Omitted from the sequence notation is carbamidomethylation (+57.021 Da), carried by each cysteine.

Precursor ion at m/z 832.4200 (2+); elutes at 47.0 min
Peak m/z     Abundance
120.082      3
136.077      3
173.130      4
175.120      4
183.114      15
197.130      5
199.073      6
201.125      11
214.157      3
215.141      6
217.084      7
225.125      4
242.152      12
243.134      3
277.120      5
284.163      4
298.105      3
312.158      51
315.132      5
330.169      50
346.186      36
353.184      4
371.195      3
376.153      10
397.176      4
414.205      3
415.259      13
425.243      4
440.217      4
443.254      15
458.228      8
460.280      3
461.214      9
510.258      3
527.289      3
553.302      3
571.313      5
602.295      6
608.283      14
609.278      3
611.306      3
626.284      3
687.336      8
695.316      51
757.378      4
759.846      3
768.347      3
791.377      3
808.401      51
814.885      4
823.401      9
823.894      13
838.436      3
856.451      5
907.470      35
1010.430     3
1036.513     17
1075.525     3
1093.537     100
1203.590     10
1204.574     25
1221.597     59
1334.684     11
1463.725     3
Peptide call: LSEIQGEVLSFDGNR - high, 99%
Modified residues: none
Molecular formula: C71H114N20O26
Monoisotopic mass: 1662.8213 Da
Order not fixed by the main ion series: L1-S2, G13-N14
Fragment assignments:
120.08,F immonium
173.13,a_2
175.12,y_1
183.11,b_2-H2O
199.07,internal-SE-H2O
201.13,b_2
214.16,internal-IQ-CO
215.14,internal-EI-CO
217.08,internal-SE
225.13,internal-EI-H2O
242.15,internal-IQ
243.13,internal-EI
312.16,b_3-H2O
315.13,internal-QGE
330.17,b_3
346.19,y_3
353.18,internal-EIQ-H2O
371.20,internal-EIQ
414.21,internal-QGEV
415.26,a_4
425.24,b_4-H2O
443.25,b_4
458.23,internal-SEIQ
461.21,y_4
553.30,b_5-H2O
571.31,b_5
602.30,y_11-H2O^2
608.28,y_5
611.31,y_11^2
695.32,y_6
757.38,b_7
791.38,y_7-NH3
808.40,y_7
838.44,b_8-H2O
856.45,b_8
907.47,y_8
1036.51,y_9
1075.53,y_10-H2O
1093.54,y_10
1203.59,y_11-H2O
1204.57,y_11-NH3
1221.60,y_11
1334.68,y_12
1463.73,y_13

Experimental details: Species of origin: Homo sapiens. Fragmentation mode: HCD.